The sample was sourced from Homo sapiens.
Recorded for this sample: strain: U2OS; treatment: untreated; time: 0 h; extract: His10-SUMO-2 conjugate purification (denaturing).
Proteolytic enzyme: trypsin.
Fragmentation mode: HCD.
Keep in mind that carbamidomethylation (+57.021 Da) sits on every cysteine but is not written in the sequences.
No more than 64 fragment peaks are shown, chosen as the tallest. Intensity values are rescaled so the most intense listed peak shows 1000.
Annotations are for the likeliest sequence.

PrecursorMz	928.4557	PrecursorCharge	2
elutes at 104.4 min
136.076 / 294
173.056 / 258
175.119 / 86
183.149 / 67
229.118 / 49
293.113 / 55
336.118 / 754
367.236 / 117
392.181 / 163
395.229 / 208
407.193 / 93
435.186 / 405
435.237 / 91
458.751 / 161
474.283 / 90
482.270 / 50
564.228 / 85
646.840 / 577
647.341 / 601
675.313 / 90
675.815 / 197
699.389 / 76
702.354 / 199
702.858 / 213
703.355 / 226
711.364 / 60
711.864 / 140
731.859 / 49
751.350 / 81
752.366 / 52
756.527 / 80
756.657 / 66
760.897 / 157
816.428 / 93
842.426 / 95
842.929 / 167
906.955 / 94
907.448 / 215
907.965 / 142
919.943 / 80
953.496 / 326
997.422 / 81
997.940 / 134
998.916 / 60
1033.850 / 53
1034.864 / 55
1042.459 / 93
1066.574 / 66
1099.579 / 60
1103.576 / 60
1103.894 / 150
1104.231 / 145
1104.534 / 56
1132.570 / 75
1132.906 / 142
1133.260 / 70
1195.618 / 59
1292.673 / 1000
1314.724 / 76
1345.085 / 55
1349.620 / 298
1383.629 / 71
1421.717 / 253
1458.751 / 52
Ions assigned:
1292.673 y10
336.118 b2
647.341 y10 2+ isotope
646.840 y10 2+
435.186 b3
953.496 y7
136.076 imm(Y)
173.056 b1
1421.717 y11
703.355 y5
702.858 y11-H2O 2+ isotope
702.354 y11-H2O 2+
842.929 y13 2+ isotope
392.181 internal YVE
760.897 y12 2+
842.426 y13 2+
816.428 y6
407.193 a3
474.283 y3
175.119 y1
564.228 b4
919.943 precursor-NH3 2+
1066.574 y8
711.364 y11 2+
1195.618 y9
229.118 internal VE
Candidates:
* [Carbamyl]-EYVEPELHINDLWR - secure, 99%
Formula: C84H122N22O26
Calculated monoisotopic mass: 1854.8901 Da
Bonds covered: 11 of 13
Protein match: Transcription elongation factor SPT6 (SUPT6H, Q7KZ85)
Observed mass: 1854.897 Da
Residues the ladder does not order: N10-D11, L12-W13